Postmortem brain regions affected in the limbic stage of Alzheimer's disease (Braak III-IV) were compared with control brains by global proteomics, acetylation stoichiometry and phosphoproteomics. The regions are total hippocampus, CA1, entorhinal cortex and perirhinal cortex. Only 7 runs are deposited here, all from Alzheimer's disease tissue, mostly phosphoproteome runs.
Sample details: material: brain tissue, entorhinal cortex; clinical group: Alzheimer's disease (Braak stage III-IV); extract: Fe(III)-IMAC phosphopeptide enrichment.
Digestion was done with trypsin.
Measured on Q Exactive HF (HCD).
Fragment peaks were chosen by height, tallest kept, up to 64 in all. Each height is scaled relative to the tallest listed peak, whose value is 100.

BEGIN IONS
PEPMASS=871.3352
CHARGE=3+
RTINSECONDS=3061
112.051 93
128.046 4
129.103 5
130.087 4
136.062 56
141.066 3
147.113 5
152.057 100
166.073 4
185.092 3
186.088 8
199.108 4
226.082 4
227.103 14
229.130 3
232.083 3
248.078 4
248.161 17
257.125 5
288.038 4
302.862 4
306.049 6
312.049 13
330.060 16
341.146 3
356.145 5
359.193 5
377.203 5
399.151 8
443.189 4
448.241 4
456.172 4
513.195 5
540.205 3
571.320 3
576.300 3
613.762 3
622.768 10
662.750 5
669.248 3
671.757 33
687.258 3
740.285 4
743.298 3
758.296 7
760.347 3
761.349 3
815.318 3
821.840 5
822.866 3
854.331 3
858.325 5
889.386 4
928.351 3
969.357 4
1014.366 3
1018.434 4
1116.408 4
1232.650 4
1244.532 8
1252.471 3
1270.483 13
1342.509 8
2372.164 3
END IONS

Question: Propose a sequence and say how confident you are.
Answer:
1. GGAAGEDEAGGPEGDPEEEDS(ph)QAETK [99%]

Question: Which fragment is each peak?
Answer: {"y1": 147.113, "y2": 248.161, "y3": 377.203, "y4": 448.241, "y5": 576.300, "y6": 743.298, "y7": 858.325, "y9": 1116.408, "y11": 1342.509, "y11++": 671.757, "b3": 186.088, "b4": 257.125, "b6": 443.189, "b8": 687.258, "b9": 758.296, "b10": 815.318, "b15": 1270.483, "y1-H2O": 129.103, "y1-NH3": 130.087, "y3-H2O": 359.193, "y7-H3PO4": 760.347, "y8-H3PO4": 889.386, "y8-H2O": 969.357, "y9-H3PO4": 1018.434, "y11-H3PO4": 1244.532, "y11-H3PO4++": 622.768, "y11-H2O++": 662.750, "y15-H3PO4++": 821.840, "b7-H2O": 540.205, "b8-H2O": 669.248, "b9-H2O": 740.285, "b11-H2O": 854.331, "b15-H2O": 1252.471, "a4": 229.130, "int(GGPE)": 341.146, "int(PEE)": 356.145, "int(PEGD)": 399.151}

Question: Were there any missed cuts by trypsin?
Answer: No site was missed.

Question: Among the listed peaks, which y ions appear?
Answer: y1, y2, y3, y4, y5, y6, y7, y9 and y11.